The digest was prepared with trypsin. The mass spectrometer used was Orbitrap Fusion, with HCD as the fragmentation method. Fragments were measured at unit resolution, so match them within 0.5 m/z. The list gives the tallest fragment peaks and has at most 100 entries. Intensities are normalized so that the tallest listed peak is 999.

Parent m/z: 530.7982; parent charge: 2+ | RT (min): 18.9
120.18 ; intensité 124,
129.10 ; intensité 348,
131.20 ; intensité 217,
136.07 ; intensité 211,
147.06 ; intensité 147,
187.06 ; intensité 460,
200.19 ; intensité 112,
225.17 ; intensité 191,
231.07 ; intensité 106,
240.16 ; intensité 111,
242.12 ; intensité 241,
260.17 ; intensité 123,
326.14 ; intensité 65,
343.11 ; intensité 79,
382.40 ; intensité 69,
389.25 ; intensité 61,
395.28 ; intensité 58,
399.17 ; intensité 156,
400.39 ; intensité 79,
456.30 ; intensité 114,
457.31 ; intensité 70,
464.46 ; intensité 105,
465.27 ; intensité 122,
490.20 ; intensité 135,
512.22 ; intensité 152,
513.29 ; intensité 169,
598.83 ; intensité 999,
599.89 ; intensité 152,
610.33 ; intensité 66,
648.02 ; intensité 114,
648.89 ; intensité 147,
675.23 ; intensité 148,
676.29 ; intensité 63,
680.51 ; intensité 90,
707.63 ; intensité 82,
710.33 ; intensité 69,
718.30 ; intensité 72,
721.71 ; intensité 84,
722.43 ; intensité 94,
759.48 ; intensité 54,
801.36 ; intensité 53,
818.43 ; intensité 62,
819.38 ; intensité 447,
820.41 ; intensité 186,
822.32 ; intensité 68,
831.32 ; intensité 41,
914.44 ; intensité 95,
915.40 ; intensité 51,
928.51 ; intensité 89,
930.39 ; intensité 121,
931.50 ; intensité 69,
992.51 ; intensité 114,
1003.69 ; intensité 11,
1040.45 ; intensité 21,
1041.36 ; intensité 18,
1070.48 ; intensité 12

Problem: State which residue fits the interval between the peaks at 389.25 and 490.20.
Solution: Gap of 100.95 observed, consistent with residue mass 101.05 for threonine (T).

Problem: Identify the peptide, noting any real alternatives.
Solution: LQTEVTELK, probability 99%

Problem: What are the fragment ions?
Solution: 147.06 y1, 260.17 y2, 389.25 y3, 490.20 y4, 718.30 y6, 819.38 y7, 242.12 b2, 343.11 b3, 914.44 b8, 129.10 y1-H2O, 930.39 y8-NH3, 465.27 y8-H2O++, 225.17 b2-NH3, 326.14 b3-NH3, 820.41 y7 iso1, 915.40 b8 iso1, 931.50 y8-NH3 iso1

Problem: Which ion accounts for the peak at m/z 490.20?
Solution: m/z 490.20 = y4; the last 4 residues (TELK), charge 1+.

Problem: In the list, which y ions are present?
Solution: y1, y2, y3, y4, y6 and y7.

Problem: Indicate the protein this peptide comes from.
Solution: IST1 homolog (ist1.L, A0A1L8GKU1), residues 110 to 118 (other genes whose proteins hold it: 2).